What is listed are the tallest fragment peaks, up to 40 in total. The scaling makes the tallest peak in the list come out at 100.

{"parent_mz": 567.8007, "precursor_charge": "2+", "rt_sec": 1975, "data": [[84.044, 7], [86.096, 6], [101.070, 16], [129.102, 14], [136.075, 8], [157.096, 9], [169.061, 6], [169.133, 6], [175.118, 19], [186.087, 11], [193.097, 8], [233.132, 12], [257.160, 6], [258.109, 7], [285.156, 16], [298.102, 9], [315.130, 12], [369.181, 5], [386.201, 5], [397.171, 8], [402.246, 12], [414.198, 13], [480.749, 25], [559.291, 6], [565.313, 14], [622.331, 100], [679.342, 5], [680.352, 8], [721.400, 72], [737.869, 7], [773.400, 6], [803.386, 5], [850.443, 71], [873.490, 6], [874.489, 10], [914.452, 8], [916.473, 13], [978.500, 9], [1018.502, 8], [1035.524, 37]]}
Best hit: VGQEVGYNIR
P(correct): 0.99
PTMs: none | Error: +3.5 ppm | Intensity explained: 82% | Backbone bonds with an ion: 8 of 9 | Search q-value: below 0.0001 | Protein: RNA helicase (TGME49_312280, A0A125YKC6) | Location: 625-634 | Measured neutral mass: 1133.587 Da
Assigned peaks: 175.12: y1, 402.25: y3, 565.31: y4, 622.33: y5, 721.40: y6, 850.44: y7, 978.50: y8, 1035.52: y9, 157.10: b2, 285.16: b3, 414.20: b4, 480.75: y8-H2O^2, 1018.50: y9-NH3, 397.17: b4-NH3, 129.10: a2, 257.16: a3, 386.20: a4, 559.29: precursor-NH3^2, 186.09: int(GQ), 258.11: int(QE), 315.13: int(GQE), 84.04: E-H2O immonium, 86.10: L/I immonium, 101.07: Q immonium, 136.08: Y immonium

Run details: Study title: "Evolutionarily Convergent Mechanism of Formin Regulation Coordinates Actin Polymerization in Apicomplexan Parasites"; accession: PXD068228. The biological material was derived from Toxoplasma gondii ME49. Sample conditions: strain: ME49; extract: in-gel tryptic digest. Cleaved with trypsin. Analysis was carried out on Orbitrap Eclipse.